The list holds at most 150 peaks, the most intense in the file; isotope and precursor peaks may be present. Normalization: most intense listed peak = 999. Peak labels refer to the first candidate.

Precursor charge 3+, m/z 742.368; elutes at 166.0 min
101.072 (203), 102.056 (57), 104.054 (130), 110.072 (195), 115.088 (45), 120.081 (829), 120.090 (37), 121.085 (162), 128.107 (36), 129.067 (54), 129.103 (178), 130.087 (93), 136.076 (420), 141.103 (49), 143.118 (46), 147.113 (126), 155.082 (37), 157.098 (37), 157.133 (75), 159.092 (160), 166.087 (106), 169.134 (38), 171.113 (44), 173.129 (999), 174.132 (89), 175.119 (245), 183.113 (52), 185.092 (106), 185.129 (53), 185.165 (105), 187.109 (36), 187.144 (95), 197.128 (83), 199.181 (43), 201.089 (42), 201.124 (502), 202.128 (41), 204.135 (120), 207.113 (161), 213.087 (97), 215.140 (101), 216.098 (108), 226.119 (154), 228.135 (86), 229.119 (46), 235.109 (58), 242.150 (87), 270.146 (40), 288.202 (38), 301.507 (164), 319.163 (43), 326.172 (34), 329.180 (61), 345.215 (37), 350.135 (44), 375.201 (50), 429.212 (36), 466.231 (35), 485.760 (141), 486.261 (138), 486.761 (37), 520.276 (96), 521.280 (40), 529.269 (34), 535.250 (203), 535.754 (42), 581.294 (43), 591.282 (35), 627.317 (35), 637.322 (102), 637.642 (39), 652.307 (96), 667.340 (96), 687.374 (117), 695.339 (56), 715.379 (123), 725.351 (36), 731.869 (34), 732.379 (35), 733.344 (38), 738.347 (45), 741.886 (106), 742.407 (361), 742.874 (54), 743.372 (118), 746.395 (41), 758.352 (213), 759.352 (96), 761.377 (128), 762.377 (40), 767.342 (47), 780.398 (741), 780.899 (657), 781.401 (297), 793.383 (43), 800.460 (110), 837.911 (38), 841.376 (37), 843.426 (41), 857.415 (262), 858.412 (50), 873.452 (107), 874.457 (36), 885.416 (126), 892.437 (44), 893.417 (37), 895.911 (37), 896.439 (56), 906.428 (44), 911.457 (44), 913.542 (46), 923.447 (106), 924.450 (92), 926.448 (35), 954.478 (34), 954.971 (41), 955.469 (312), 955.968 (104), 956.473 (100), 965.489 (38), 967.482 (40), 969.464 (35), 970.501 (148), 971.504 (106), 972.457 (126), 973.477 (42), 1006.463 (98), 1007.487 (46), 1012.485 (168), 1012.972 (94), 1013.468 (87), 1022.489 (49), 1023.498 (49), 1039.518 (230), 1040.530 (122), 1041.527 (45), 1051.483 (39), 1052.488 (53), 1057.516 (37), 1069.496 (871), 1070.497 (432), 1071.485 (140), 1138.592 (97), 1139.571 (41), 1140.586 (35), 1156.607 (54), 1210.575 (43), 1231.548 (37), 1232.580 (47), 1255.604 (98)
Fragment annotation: y1 +R (175.119), y3 +AE (375.201), y5 +TD (591.282), y6 +F (738.347), y7 +F (885.416), y8 +S (972.457), y9 +P (1069.496), y9++ (535.250), y11 +SV (1255.604), b4++ (242.150), b6 +DC(+57.02) (758.352), b7 +V (857.415), b7++ (429.212), b8 +I (970.501), b8++ (485.760), b9++ +S (529.269), b10 +V (1156.607), y9-H2O (1051.483), y9-NH3 (1052.488), b3-NH3++ (183.113), b5-NH3 (581.294), b9-H2O (1039.518), b9-H2O++ (520.276), b10-H2O (1138.592), b10-NH3 (1139.571), Imm-E (102.056), Imm-F (120.081), Imm-F isotope (121.085), b8++ isotope (486.261), b8++ 2nd isotope (486.761), y9++ isotope (535.754), b6 isotope (759.352), b7 isotope (858.412), b8 isotope (971.504), b9-H2O isotope (1040.530), b9-H2O 2nd isotope (1041.527), y9 isotope (1070.497)
Putative peptide: K(+57.02)PVTDC(+57.02)VISVPSFFTDAER
How sure: long shot
Other contenders: KPVTD(+57.02)C(+57.02)VISVPSFFTDAER, long shot
The doubt is over which residue is modified.

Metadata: Recorded for this sample: organism: Gallus gallus; fraction: high-pH fraction 7. Digestion enzyme: trypsin. Fragmentation was carried out by HCD, with Q Exactive as the instrument.